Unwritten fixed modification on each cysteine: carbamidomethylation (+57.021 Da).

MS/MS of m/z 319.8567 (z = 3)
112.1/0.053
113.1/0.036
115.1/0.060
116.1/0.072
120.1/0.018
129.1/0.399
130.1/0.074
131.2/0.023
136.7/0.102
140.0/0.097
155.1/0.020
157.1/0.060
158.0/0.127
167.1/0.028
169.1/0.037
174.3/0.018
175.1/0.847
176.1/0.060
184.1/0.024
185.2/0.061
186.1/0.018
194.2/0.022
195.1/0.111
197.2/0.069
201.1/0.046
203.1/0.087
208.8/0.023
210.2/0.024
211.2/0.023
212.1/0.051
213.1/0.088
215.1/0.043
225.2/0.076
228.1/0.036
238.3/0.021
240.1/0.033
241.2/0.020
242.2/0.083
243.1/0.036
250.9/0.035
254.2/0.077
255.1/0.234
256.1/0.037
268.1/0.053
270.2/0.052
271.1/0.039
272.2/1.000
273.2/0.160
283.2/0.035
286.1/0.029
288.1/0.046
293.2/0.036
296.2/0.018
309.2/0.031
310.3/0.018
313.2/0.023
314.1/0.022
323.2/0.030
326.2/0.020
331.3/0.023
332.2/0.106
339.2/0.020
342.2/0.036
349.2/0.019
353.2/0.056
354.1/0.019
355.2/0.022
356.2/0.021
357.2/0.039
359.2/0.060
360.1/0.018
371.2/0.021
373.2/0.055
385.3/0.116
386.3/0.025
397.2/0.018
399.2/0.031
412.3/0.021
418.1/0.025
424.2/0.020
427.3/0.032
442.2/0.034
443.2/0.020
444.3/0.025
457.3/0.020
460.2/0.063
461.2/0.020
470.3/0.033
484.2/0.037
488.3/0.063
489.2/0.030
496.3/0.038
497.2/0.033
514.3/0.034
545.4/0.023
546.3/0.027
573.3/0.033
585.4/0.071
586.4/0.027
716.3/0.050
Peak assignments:
* 175.1 = y1 +R
* 272.2 = y2 +P
* 136.7 = y2(2+)
* 385.3 = y3 +I
* 514.3 = y4 +E
* 585.4 = y5 +A
* 716.3 = y6 +M
* 242.2 = b2 +LK
* 373.2 = b3 +M
* 444.3 = b4 +A
* 573.3 = b5 +E
* 158.0 = y1-NH3
* 255.1 = y2-NH3
* 386.3 = y3+i
* 586.4 = y5+i
Suggested sequence: LKMAEIPR (prob. 99%)
Mods: none | Molecular formula: C42H76N12O11S | Theoretical neutral mass: 956.5477 Da | Mass error: +0.6 ppm | Share of listed intensity explained: 43% | Bond coverage: 6 of 7 | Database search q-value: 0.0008 | Stretches of unproven order: L1-K2

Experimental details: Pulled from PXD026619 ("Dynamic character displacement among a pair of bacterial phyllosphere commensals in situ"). Organisms in this study: Rhizobium sp. Leaf68 and Sphingomonas sp. Leaf257. Protein cleavage by trypsin. Instrument: Orbitrap Fusion (fragmentation by HCD). MS2 resolution: low (0.5 m/z tolerance).